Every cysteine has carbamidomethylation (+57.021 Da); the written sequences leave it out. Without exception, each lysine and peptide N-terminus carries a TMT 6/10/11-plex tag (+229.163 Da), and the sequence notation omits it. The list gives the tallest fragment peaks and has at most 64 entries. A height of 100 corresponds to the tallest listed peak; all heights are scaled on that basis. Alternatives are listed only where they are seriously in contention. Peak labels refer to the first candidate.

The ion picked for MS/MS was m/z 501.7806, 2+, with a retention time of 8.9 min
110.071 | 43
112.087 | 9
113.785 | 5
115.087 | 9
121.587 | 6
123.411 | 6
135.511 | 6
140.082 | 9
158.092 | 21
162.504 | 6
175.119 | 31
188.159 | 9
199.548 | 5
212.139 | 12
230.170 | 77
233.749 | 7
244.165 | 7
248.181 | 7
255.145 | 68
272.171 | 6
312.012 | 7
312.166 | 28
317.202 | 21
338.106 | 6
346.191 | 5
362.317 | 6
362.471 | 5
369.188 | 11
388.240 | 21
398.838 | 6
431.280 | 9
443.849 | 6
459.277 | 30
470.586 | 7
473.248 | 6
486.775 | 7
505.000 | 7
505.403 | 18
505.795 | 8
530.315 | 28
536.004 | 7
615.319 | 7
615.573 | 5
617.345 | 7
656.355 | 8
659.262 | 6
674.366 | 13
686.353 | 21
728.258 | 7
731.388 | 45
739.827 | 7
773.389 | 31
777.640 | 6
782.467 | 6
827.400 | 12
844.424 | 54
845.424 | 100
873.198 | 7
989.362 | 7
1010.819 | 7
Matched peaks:
- y1 +R, 175.119
- y2 +P, 272.171
- y5 +SGG, 473.248
- y7 +AA, 615.319
- y8 +A, 686.353
- b1 +S, 317.202
- b2 +A, 388.240
- b3 +A, 459.277
- b4 +A, 530.315
- b5 +S, 617.345
- b6 +G, 674.366
- b7 +G, 731.388
- y1-17, 158.092
- y2-17, 255.145
- y3-17, 312.166
- y4-17, 369.188
- b6-18, 656.355
- a3, 431.280
- R-17 immonium, 112.087
- intact tag, 230.170
Likeliest peptide: SAAASGGPR
ID confidence: very high
Formula: C38[13C]4H72N13[15N]O14
Monoisotopic mass: 1001.5457 Da
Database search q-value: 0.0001
Protein: Numb-like protein (NUMBL, Q9Y6R0)
Residues: 4-12
Species: Homo sapiens
Residues whose order the peaks leave open: none

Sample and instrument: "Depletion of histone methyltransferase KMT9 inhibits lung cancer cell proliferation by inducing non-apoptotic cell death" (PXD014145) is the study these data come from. The sample comes from Homo sapiens. Sample conditions: strain: A549; material: cells; time: 3 days after transfection; medium: DMEM with 10% fetal calf serum; mixed conditions: siControl and siKMT9alpha knock-down, 4 replicates each. Cleaved with trypsin. Instrument: Q Exactive (fragmentation by HCD).